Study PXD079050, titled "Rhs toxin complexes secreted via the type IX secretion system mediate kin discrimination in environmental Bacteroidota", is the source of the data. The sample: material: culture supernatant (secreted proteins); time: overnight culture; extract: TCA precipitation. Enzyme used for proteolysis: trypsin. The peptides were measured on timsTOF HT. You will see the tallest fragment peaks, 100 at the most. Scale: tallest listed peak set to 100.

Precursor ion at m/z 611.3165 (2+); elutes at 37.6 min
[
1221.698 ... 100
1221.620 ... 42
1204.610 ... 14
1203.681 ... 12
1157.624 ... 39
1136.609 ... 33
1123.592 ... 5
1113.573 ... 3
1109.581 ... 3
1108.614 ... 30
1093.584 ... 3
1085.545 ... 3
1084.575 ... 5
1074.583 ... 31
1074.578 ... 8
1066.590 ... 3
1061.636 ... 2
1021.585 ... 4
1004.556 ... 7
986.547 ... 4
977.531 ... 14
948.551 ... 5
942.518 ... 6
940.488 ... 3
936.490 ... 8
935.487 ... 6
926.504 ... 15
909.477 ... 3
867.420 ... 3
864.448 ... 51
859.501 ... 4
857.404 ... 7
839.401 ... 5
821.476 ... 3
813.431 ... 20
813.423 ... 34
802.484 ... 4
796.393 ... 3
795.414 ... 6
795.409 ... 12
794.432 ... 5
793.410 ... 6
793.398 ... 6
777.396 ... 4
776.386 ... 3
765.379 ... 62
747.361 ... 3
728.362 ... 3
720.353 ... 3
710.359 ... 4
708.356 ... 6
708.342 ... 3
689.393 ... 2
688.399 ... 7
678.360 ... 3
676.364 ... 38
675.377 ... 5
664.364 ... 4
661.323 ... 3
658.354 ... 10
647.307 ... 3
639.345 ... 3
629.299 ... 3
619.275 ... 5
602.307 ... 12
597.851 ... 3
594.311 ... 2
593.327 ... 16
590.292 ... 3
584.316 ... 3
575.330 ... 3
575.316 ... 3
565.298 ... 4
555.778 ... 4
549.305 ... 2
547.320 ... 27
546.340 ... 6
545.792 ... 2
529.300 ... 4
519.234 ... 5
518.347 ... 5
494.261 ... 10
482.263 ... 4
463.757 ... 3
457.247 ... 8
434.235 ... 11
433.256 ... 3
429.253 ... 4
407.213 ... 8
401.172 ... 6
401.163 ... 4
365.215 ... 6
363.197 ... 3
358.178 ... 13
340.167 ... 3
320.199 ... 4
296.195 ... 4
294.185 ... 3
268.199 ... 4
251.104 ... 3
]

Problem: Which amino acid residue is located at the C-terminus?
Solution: K (lysine).

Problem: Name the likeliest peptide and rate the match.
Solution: M[Oxidation]PLVGDVEFAK
Probability: 99%

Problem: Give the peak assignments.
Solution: 340.167: b3-H2O; 358.178: b3; 365.215: y3; 429.253: a4; 457.247: b4; 482.263: int. PLVGD; 494.261: y4; 565.298: b6-CH4SO; 575.316: y5-H2O; 593.327: y5; 602.307: parent-H2O++; 629.299: b6; 664.364: b7-CH4SO; 708.356: y6; 710.359: b7-H2O; 728.362: b7; 747.361: y7-H2O; 765.379: y7; 793.410: b8-CH4SO; 839.401: b8-H2O; 857.404: b8; 864.448: y8; 977.531: y9; 1074.583: y10; 1221.620: parent

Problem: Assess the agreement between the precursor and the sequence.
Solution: The calculated m/z is 611.3128, so the error is +6.0 ppm.

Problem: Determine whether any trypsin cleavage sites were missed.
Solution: None present.

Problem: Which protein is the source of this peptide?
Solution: 3-phosphoglycerate dehydrogenase (D1632_09050, A0A3M7LE32), residues 123 to 133; number of other genes with the same peptide: 1.